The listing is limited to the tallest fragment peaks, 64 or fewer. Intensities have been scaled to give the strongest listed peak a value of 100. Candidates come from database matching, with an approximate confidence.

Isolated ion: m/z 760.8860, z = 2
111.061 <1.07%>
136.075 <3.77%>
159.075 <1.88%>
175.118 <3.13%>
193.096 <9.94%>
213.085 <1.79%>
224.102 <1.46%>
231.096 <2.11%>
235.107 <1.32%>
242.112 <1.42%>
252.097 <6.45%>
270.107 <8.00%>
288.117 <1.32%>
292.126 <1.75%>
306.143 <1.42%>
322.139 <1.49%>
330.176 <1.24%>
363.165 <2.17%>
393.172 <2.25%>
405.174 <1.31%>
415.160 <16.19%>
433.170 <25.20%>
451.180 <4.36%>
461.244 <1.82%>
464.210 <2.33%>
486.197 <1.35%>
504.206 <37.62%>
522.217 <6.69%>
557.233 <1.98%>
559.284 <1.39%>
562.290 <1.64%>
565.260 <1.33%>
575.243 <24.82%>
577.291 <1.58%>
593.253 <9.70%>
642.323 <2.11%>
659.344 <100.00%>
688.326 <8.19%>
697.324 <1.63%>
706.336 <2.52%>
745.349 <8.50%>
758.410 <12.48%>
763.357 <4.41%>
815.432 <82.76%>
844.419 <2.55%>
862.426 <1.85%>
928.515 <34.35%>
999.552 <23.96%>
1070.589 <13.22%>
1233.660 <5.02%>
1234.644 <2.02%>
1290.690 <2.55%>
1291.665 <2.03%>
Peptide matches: {"E(cam)TYAALGVPTGSAAR": 0.45, "(cam)-ETYAALGVPTGSAAR": 0.15}
Too few site-determining ions to place the modification firmly.
Measured neutral mass: 1519.757 Da
Assigned peaks (first sequence):
111.061 <1.07%> [?]
136.075 <3.77%> [imm(Y)]
159.075 <1.88%> [a1]
175.118 <3.13%> [y1]
193.096 <9.94%> [?]
213.085 <1.79%> [?]
224.102 <1.46%> [?]
231.096 <2.11%> [?]
235.107 <1.32%> [int YA]
242.112 <1.42%> [?]
252.097 <6.45%> [?]
270.107 <8.00%> [b2-H2O]
288.117 <1.32%> [b2]
292.126 <1.75%> [?]
306.143 <1.42%> [int YAA]
322.139 <1.49%> [?]
330.176 <1.24%> [y7++]
363.165 <2.17%> [?]
393.172 <2.25%> [?]
405.174 <1.31%> [?]
415.160 <16.19%> [?]
433.170 <25.20%> [b3-H2O]
451.180 <4.36%> [b3]
461.244 <1.82%> [y5]
464.210 <2.33%> [?]
486.197 <1.35%> [?]
504.206 <37.62%> [b4-H2O]
522.217 <6.69%> [b4]
557.233 <1.98%> [?]
559.284 <1.39%> [?]
562.290 <1.64%> [y6]
565.260 <1.33%> [a5]
575.243 <24.82%> [b5-H2O]
577.291 <1.58%> [?]
593.253 <9.70%> [b5]
642.323 <2.11%> [y7-NH3]
659.344 <100.00%> [y7]
688.326 <8.19%> [b6-H2O]
697.324 <1.63%> [?]
706.336 <2.52%> [b6]
745.349 <8.50%> [b7-H2O]
758.410 <12.48%> [y8]
763.357 <4.41%> [b7]
815.432 <82.76%> [y9]
844.419 <2.55%> [b8-H2O]
862.426 <1.85%> [b8]
928.515 <34.35%> [y10]
999.552 <23.96%> [y11]
1070.589 <13.22%> [y12]
1233.660 <5.02%> [y13]
1234.644 <2.02%> [?]
1290.690 <2.55%> [?]
1291.665 <2.03%> [?]

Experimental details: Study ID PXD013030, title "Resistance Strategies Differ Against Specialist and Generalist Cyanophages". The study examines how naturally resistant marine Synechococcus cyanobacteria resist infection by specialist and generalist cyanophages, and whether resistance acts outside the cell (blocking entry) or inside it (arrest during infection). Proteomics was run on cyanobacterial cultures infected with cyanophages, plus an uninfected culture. Sample details: organism: Synechococcus; treatment: cyanophage infection. The protein sample was treated with trypsin for digestion. Fragmentation was carried out by HCD, with Q Exactive as the instrument.